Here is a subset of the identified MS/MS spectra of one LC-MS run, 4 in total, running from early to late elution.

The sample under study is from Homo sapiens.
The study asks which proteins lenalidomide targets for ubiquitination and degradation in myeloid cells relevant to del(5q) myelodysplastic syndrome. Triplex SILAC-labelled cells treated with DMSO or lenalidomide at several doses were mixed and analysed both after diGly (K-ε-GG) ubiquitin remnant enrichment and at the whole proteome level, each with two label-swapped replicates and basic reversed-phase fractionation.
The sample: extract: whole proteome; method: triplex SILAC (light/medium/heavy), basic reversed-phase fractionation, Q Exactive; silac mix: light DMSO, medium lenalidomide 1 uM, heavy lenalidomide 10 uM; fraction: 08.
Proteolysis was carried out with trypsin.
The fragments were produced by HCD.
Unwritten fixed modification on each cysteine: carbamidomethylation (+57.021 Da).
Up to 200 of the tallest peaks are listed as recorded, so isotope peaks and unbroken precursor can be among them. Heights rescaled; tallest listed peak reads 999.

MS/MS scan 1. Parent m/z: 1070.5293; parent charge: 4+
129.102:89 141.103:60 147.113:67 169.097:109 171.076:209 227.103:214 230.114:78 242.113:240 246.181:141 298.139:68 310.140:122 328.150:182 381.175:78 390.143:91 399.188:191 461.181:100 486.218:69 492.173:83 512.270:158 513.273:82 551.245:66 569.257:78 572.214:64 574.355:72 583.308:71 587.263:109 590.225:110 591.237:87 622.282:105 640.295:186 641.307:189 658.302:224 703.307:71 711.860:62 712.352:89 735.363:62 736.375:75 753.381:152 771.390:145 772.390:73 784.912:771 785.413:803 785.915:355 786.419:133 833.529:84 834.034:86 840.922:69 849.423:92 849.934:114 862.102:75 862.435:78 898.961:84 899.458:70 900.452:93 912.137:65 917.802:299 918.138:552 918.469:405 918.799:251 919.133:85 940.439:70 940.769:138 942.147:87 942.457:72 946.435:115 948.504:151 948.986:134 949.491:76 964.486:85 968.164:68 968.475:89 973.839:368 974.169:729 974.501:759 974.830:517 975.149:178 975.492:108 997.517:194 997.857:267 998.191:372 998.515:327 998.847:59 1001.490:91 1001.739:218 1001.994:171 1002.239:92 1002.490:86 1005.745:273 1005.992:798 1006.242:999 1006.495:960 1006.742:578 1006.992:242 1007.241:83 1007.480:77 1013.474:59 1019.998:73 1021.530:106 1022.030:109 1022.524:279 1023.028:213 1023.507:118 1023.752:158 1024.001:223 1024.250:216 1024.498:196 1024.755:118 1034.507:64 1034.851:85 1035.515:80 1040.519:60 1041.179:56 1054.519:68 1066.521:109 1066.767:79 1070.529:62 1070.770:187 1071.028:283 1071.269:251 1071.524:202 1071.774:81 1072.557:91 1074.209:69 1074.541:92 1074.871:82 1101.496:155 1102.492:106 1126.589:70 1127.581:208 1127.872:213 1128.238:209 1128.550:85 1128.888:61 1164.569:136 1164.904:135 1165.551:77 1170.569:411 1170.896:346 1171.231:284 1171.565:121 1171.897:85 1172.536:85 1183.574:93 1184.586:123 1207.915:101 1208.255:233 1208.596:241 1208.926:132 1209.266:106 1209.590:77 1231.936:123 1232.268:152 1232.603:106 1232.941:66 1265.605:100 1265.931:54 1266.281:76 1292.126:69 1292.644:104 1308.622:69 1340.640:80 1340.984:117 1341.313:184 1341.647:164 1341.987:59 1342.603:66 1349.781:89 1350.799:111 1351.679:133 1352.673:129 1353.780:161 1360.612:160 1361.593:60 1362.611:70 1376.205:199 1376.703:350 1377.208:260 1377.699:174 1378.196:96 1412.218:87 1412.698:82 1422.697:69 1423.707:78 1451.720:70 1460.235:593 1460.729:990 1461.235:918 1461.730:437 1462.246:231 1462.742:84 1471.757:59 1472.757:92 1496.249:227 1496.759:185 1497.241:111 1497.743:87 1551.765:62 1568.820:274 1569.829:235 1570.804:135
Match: STAPETAIECTQAPAPASEDEKVVVEPPEGEEKVEKAEVK
Match probability: 90%
Mods: only the fixed ones
Cleavages seen: 18 of 39
Protein match: Chromodomain-helicase-DNA-binding protein 4 (CHD4, Q14839)
Protein's organism: Homo sapiens
Ions assigned: 1006.242 (y37⁴⁺ iso2), 1460.729 (y27²⁺ iso1), 1006.495 (y37⁴⁺ iso3), 1461.235 (y27²⁺ iso2), 785.413 (y14²⁺ iso1), 1005.992 (y37⁴⁺ iso1), 784.912 (y14²⁺), 974.501 (y27³⁺ iso2), 974.169 (y27³⁺ iso1), 1460.235 (y27²⁺), 918.138 (y25³⁺ iso1), 974.830 (y27³⁺ iso3), 1461.730 (y27²⁺ iso3), 918.469 (y25³⁺ iso2), 998.191 (y28³⁺ iso2), 973.839 (y27³⁺), 785.915 (y14²⁺ iso2), 1376.703 (y25²⁺ iso1), 917.802 (y25³⁺), 1568.820 (y14), 1005.745 (y37⁴⁺), 997.857 (y28³⁺ iso1), 1377.208 (y25²⁺ iso2), 918.799 (y25³⁺ iso3), 1208.596 (y33³⁺ iso2), 242.113 (b3-H2O), 1569.829 (y14 iso1), 1208.255 (y33³⁺ iso1), 658.302 (b7), 1024.001 (y38⁴⁺ iso2), 1024.250 (y38⁴⁺ iso3), 171.076 (b2-H2O), 1376.205 (y25²⁺), 997.517 (y28³⁺), 399.188 (int. TAPE), 640.295 (b7-H2O), 1341.313 (y37³⁺ iso2), 328.150 (int. PET), 1377.699 (y25²⁺ iso3), 1341.647 (y37³⁺ iso3), 1360.612 (b13), 1023.752 (y38⁴⁺ iso1), 512.270 (int. PETAI), 753.381 (b8-H2O), 948.504 (y17²⁺), 771.390 (b8), 246.181 (y2), 786.419 (y14²⁺ iso3), 1208.926 (y33³⁺ iso3), 310.140 (int. PET-H2O), 1023.507 (y38⁴⁺), 1340.984 (y37³⁺ iso1), 587.263 (b6), 1207.915 (y33³⁺), 461.181 (int. CTQA), 849.423 (y15²⁺), 1472.757 (y13 iso1), 390.143 (int. CTQ), 129.102 (y1-H2O), 898.961 (y16²⁺), 513.273 (int. PETAI iso1), 1340.640 (y37³⁺), 381.175 (int. PPEG), 569.257 (b6-H2O), 736.375 (y13²⁺), 772.390 (b8 iso1), 574.355 (y5), 1451.720 (y27-NH3²⁺), 1126.589 (y20²⁺), 899.458 (y16²⁺ iso1), 486.218 (b5), 840.922 (y15-NH3²⁺), 298.139 (int. APE), 147.113 (y1), 1342.603 (b13-H2O), 1551.765 (y14-NH3), 1070.529 (parent⁴⁺), 1471.757 (y13)

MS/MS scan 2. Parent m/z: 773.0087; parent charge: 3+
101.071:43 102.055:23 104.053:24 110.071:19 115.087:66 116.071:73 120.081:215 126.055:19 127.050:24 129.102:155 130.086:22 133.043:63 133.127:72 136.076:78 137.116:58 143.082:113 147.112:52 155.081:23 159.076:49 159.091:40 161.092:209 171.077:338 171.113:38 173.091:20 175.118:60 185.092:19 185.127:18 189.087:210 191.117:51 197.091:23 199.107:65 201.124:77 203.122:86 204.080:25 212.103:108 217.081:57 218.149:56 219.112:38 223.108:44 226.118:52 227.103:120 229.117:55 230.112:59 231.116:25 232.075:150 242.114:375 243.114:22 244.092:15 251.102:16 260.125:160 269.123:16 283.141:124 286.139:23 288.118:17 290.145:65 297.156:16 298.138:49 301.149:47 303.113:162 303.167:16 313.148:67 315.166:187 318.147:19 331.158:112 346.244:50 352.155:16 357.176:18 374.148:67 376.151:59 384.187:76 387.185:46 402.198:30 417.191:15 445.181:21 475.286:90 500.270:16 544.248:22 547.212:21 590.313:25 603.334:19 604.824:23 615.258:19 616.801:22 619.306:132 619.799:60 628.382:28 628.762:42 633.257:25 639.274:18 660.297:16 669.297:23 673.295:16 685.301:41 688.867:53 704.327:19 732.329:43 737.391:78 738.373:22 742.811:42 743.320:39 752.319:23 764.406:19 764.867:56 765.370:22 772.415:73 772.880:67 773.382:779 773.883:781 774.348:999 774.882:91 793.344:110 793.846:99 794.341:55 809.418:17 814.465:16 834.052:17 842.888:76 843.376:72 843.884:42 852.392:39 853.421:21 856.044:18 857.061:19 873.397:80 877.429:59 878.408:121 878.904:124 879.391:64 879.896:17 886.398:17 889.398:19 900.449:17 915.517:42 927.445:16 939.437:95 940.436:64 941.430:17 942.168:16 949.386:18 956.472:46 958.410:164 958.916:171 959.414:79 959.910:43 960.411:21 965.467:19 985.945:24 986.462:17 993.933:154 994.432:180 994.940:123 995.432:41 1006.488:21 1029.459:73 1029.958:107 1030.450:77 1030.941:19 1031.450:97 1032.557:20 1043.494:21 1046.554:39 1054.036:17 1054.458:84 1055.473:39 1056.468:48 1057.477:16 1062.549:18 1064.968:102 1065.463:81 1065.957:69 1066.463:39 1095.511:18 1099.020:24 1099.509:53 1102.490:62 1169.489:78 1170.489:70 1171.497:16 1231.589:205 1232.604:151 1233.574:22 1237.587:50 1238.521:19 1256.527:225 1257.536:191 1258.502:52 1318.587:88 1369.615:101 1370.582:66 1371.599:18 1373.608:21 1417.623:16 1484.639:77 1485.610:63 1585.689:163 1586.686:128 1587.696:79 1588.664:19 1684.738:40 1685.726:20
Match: TSAAACAVTDLSDDSDFDEKAK
Match probability: 99%
Mods: only the fixed ones
Cleavages seen: 20 of 21
Protein match: Something about silencing protein 10 (UTP3, Q9NQZ2)
Protein's organism: Homo sapiens
Ions assigned: 242.114 (b3-H2O), 171.077 (b2-H2O), 1256.527 (y11), 120.081 (imm. F), 189.087 (b2), 161.092 (a2), 1257.536 (y11 iso1), 994.432 (y18²⁺ iso1), 958.916 (y17²⁺ iso1), 958.410 (y17²⁺), 1585.689 (y14), 303.113 (int. AAC), 260.125 (b3), 129.102 (y1-H2O), 993.933 (y18²⁺), 232.075 (int. AC), 1586.686 (y14 iso1), 878.904 (y16²⁺ iso1), 994.940 (y18²⁺ iso2), 878.408 (y16²⁺), 143.082 (int. AA), 331.158 (b4), 793.344 (y14²⁺), 212.103 (int. SAA-H2O), 1029.958 (y19²⁺ iso1), 1064.968 (y20²⁺), 1369.615 (y12), 793.846 (y14²⁺ iso1), 939.437 (y8), 475.286 (y4), 1054.458 (y9), 1065.463 (y20²⁺ iso1), 1587.696 (y14 iso2), 959.414 (y17²⁺ iso2), 737.391 (y6), 1169.489 (y10), 201.124 (y2-NH3), 1484.639 (y13), 384.187 (b5-H2O), 842.888 (y15²⁺), 1029.459 (y19²⁺), 1170.489 (y10 iso1), 1065.957 (y20²⁺ iso2), 313.148 (b4-H2O), 374.148 (int. AAAC), 115.087 (int. AA-CO), 940.436 (y8 iso1), 133.043 (imm. C(cam)), 230.112 (int. SAA), 217.081 (int. TD), 218.149 (y2), 229.117 (int. DL), 794.341 (y14²⁺ iso2), 147.112 (y1), 346.244 (y3), 159.076 (int. SA), 1056.468 (y20-NH3²⁺), 301.149 (int. SAAA), 387.185 (int. AVTD), 959.910 (y17²⁺ iso3), 732.329 (b8), 742.811 (y13²⁺), 628.762 (y11²⁺), 685.301 (y12²⁺), 1684.738 (y15), 852.392 (y7), 1066.463 (y20²⁺ iso3), 171.113 (int. AV), 402.198 (b5), 633.257 (b7), 204.080 (int. AC-CO), 590.313 (y5), 102.055 (imm. E), 130.086 (y1-NH3), 1043.494 (b11-H2O), 615.258 (b7-H2O), 1238.521 (y11-H2O), 1171.497 (y10 iso2), 303.167 (a4)

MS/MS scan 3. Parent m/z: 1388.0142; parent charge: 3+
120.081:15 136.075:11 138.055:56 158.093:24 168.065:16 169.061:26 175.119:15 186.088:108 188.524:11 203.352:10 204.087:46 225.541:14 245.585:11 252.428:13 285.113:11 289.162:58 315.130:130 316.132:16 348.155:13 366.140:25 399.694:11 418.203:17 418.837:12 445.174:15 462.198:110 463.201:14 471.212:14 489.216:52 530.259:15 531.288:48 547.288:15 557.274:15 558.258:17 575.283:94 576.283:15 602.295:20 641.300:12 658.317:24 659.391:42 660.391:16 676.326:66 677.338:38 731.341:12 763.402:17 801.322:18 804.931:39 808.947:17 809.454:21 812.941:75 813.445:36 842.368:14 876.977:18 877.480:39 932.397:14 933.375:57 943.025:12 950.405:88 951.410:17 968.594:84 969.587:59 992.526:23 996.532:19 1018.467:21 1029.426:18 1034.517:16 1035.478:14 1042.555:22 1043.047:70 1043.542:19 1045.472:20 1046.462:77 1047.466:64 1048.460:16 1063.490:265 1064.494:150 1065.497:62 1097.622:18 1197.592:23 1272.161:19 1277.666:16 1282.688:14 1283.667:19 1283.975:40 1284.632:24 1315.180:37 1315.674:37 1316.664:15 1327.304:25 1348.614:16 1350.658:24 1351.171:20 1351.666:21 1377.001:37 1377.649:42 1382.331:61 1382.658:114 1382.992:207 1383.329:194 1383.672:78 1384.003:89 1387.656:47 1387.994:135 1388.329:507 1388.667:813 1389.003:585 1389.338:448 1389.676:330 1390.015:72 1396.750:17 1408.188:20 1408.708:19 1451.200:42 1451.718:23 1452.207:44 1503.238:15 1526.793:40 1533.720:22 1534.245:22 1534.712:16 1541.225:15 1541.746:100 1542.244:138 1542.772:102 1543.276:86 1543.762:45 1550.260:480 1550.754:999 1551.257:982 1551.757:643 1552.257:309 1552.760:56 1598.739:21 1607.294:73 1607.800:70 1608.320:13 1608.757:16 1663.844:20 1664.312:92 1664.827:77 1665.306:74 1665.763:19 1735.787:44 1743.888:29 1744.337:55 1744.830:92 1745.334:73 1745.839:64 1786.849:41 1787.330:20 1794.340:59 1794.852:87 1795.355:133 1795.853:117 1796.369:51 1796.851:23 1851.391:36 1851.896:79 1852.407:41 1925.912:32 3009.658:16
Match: NAEFLTCNIPTSNASNNMVTTEKVENGQEPVIKLENR
Match probability: 99%
Mods: only the fixed ones
Cleavages seen: 25 of 36
Protein match: Double-stranded RNA-specific adenosine deaminase (ADAR, P55265)
Protein's organism: Homo sapiens
Ions assigned: 1550.754 (y28²⁺ iso1), 1551.257 (y28²⁺ iso2), 1551.757 (y28²⁺ iso3), 1550.260 (y28²⁺), 1063.490 (b9), 1382.992 (parent-NH3³⁺ iso2), 1383.329 (parent-NH3³⁺ iso3), 1064.494 (b9 iso1), 1542.244 (y28-NH3²⁺ iso1), 1795.355 (y32²⁺ iso2), 315.130 (b3), 1795.853 (y32²⁺ iso3), 1382.658 (parent-NH3³⁺ iso1), 462.198 (b4), 186.088 (b2), 1541.746 (y28-NH3²⁺), 575.283 (b5), 950.405 (b8), 1794.852 (y32²⁺ iso1), 968.594 (y8), 1046.462 (b9-NH3), 812.941 (y14²⁺), 676.326 (b6), 1047.466 (b9-NH3 iso1), 1065.497 (b9 iso2), 1382.331 (parent-NH3³⁺), 1794.340 (y32²⁺), 289.162 (y2), 933.375 (b8-NH3), 489.216 (int. LTCN), 531.288 (y4), 1451.200 (y26²⁺), 659.391 (y5), 1315.180 (y23²⁺), 1315.674 (y23²⁺ iso1), 813.445 (y14²⁺ iso1), 169.061 (b2-NH3), 158.093 (a2), 658.317 (b6-H2O), 1350.658 (y24²⁺), 1042.555 (y18²⁺), 1533.720 (b14), 1351.666 (y24²⁺ iso2), 1351.171 (y24²⁺ iso1), 1663.844 (y30²⁺), 1045.472 (b9-H2O), 1097.622 (y9), 876.977 (y15²⁺), 558.258 (b5-NH3), 1396.750 (y12), 418.203 (y3), 763.402 (y13²⁺), 951.410 (b8 iso1), 1348.614 (b12), 660.391 (y5 iso1), 1534.712 (b14 iso1), 316.132 (b3 iso1), 1048.460 (b9-NH3 iso2), 576.283 (b5 iso1), 120.081 (imm. F), 175.119 (y1), 557.274 (b5-H2O), 547.288 (a5), 445.174 (b4-NH3), 1282.688 (y11), 932.397 (b8-H2O), 463.201 (b4 iso1), 348.155 (int. AEF)

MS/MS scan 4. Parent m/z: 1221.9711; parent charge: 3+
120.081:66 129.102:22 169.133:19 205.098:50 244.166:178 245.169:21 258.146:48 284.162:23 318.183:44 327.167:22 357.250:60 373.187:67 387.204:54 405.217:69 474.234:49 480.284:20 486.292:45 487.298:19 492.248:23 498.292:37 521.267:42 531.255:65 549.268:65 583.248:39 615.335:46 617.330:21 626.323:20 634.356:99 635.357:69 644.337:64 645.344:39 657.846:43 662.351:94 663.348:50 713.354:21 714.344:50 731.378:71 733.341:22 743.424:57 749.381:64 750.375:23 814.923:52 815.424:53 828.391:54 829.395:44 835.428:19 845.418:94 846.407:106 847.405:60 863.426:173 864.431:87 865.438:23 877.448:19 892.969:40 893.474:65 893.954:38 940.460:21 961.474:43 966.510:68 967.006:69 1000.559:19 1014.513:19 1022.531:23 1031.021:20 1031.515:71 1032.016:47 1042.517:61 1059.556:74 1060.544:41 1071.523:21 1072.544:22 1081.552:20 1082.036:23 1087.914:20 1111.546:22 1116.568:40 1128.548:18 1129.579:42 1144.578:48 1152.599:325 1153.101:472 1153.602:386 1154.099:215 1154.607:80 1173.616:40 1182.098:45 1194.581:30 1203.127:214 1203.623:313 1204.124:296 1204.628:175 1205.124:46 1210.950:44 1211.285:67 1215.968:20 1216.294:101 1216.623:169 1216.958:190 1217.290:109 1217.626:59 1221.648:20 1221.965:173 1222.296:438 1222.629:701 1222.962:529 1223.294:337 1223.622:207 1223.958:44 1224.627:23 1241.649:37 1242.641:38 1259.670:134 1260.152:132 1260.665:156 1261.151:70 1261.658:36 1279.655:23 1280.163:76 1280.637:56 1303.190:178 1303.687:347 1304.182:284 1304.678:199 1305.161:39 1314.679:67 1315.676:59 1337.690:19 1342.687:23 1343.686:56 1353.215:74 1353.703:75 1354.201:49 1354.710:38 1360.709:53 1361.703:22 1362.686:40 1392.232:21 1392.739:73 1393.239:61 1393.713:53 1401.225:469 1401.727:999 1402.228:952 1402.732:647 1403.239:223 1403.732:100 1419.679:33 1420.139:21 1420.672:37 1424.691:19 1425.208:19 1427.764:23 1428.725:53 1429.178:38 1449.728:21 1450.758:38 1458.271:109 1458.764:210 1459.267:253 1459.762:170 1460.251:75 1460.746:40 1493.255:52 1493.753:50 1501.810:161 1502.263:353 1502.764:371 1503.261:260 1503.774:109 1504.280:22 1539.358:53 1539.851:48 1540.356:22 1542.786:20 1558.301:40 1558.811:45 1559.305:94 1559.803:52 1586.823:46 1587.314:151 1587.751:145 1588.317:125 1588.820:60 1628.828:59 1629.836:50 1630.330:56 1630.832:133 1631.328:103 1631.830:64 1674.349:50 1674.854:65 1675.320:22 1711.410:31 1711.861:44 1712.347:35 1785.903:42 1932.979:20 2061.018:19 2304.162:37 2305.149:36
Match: FGLSSGLSNPVSLTPFQFGVSNLGQEEKKEELPK
Match probability: 99%
Mods: none
Cleavages seen: 22 of 33
Protein match: Nuclear pore complex protein Nup153 (NUP153, P49790)
Protein's organism: Homo sapiens
Ions assigned: 1401.727 (y25²⁺ iso1), 1402.228 (y25²⁺ iso2), 1222.629 (parent³⁺ iso2), 1402.732 (y25²⁺ iso3), 1222.962 (parent³⁺ iso3), 1153.101 (y20²⁺ iso1), 1401.225 (y25²⁺), 1222.296 (parent³⁺ iso1), 1153.602 (y20²⁺ iso2), 1303.687 (y23²⁺ iso1), 1152.599 (y20²⁺), 1203.623 (y21²⁺ iso1), 1204.124 (y21²⁺ iso2), 1304.182 (y23²⁺ iso2), 1459.267 (y26²⁺ iso2), 1154.099 (y20²⁺ iso3), 1203.127 (y21²⁺), 1458.764 (y26²⁺ iso1), 1304.678 (y23²⁺ iso3), 1216.958 (parent-NH3³⁺ iso2), 1303.190 (y23²⁺), 244.166 (y2), 1204.628 (y21²⁺ iso3), 863.426 (b9), 1221.965 (parent³⁺), 1459.762 (y26²⁺ iso3), 1216.623 (parent-NH3³⁺ iso1), 1260.665 (b13 iso1), 1587.314 (y29²⁺ iso1), 1259.670 (b13), 1217.290 (parent-NH3³⁺ iso3), 1458.271 (y26²⁺), 846.407 (b9-NH3), 1216.294 (parent-NH3³⁺), 634.356 (a7), 1559.305 (y28²⁺ iso2), 662.351 (b7), 845.418 (b9-H2O), 864.431 (b9 iso1), 1059.556 (b11), 1392.739 (y25-NH3²⁺), 731.378 (b8-H2O), 405.217 (b4), 967.006 (y17²⁺ iso1), 635.357 (a7 iso1), 966.510 (y17²⁺), 1314.679 (y11), 373.187 (int. PFQ), 120.081 (imm. F), 549.268 (b6), 531.255 (b6-H2O), 893.474 (y16²⁺ iso1), 644.337 (b7-H2O), 749.381 (b8), 1042.517 (b11-NH3), 1393.239 (y25-NH3²⁺ iso1), 357.250 (y3), 847.405 (b9-NH3 iso1), 1628.828 (y14), 1315.676 (y11 iso1), 743.424 (y6), 1343.686 (b14-NH3), 387.204 (b4-H2O), 1360.709 (b14), 815.424 (y14²⁺ iso1), 814.923 (y14²⁺), 1559.803 (y28²⁺ iso3), 1493.255 (y27-NH3²⁺), 663.348 (b7 iso1), 205.098 (b2), 1493.753 (y27-NH3²⁺ iso1), 1629.836 (y14 iso1), 474.234 (b5-H2O), 258.146 (int. EK), 615.335 (y5), 1586.823 (y29²⁺), 1558.811 (y28²⁺ iso1), 486.292 (y4), 318.183 (b3), 657.846 (y11²⁺), 1558.301 (y28²⁺), 892.969 (y16²⁺), 645.344 (b7-H2O iso1), 1242.641 (b13-NH3), 2304.162 (y20), 498.292 (int. PVSLT), 1241.649 (b13-H2O), 2305.149 (y20 iso1), 1261.658 (b13 iso2), 865.438 (b9 iso2), 1342.687 (b14-H2O), 492.248 (b5), 284.162 (int. PVS), 1427.764 (y12), 129.102 (y1-H2O), 1361.703 (b14 iso1), 1449.728 (y26-NH3²⁺), 1392.232 (y25-H2O²⁺), 245.169 (y2 iso1), 1215.968 (parent-H2O³⁺), 1000.559 (y8), 835.428 (a9), 487.298 (y4 iso1), 1128.548 (b12-H2O)